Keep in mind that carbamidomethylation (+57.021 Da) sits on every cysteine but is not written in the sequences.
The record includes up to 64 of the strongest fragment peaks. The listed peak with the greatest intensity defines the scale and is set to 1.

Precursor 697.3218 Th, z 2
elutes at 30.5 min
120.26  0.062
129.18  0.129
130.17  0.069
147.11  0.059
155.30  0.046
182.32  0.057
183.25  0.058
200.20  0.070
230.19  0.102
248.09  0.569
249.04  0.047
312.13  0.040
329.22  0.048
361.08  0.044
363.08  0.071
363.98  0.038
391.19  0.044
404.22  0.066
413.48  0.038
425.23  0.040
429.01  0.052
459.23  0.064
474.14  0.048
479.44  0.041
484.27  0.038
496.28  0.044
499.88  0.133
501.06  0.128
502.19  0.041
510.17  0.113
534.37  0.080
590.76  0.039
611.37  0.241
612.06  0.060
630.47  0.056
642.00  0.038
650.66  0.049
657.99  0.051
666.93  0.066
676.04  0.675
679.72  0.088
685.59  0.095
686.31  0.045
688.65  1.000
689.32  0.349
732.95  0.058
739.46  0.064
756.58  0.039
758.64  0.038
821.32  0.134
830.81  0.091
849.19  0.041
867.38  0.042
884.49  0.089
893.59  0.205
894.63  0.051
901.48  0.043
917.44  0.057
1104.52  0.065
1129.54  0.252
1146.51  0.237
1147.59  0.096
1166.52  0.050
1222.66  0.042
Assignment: (carb)-EGRDPSAQFDTK
P(correct): 0.80
Lower-ranked matches: none of these 0.20
Peak assignments:
- y1, 147.11
- y2, 248.09
- y3, 363.08
- y4, 510.17
- y8, 893.59
- y11(2+), 611.37
- b2, 230.19
- b6, 685.59
- b8, 884.49
- b10, 1146.51
- y1-18, 129.18
- b4-17, 484.27
- b7-17, 739.46
- b8-17, 867.38
- b10-17, 1129.54
- p-18(2+), 688.65
- F immonium, 120.26
- y8 isotope, 894.63
- b10 isotope, 1147.59

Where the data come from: The sample was obtained from Methylorubrum extorquens PA1. Recorded for this sample: strain: PA1; material: bacterial cells; setting: in planta (Arabidopsis thaliana phyllosphere). Cleaved with trypsin. Spectra were recorded on Orbitrap Fusion using HCD fragmentation. Fragment m/z values are accurate only to about 0.5.